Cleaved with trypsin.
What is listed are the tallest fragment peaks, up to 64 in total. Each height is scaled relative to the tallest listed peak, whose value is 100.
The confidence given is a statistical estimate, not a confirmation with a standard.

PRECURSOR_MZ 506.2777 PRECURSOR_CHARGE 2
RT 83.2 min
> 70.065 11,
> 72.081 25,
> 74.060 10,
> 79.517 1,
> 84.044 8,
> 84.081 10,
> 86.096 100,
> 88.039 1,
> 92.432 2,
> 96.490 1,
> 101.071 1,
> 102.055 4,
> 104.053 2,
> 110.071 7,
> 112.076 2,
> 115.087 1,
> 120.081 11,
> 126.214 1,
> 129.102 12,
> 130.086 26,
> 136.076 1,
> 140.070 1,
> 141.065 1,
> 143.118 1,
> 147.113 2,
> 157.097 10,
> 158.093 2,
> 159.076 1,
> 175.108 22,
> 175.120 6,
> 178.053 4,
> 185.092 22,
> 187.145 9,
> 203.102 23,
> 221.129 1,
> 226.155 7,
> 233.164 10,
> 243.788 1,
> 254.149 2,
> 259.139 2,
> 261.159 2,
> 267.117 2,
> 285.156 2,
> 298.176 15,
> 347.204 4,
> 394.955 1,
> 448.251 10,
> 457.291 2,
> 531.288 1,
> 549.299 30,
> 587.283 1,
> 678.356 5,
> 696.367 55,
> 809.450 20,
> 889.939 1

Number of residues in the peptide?
The peptide has 9 residues.

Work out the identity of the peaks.
175.12 y1, 347.20 y3, 448.25 y4, 549.30 y5, 696.37 y6, 809.45 y7, 203.10 b2, 158.09 y1-17, 259.14 y2-17, 531.29 y5-18, 678.36 y6-18, 185.09 b2-18, 298.18 b3-18, 74.06 a1, 175.11 a2, 233.16 internal IF-28, 261.16 internal IF, 86.10 imm L/I, 120.08 imm F

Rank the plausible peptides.
TTIFTTATR (99%)

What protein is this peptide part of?
ABC transporter substrate-binding protein (EC547_04185, A0AB37UZI8, Helicobacter pylori), residues 391 to 399 (not unique: other genes encoding it, 12).

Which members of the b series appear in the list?
b2.

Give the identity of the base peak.
The peak at m/z 86.096 comes from imm L/I, that is, the immonium ion of leucine or isoleucine.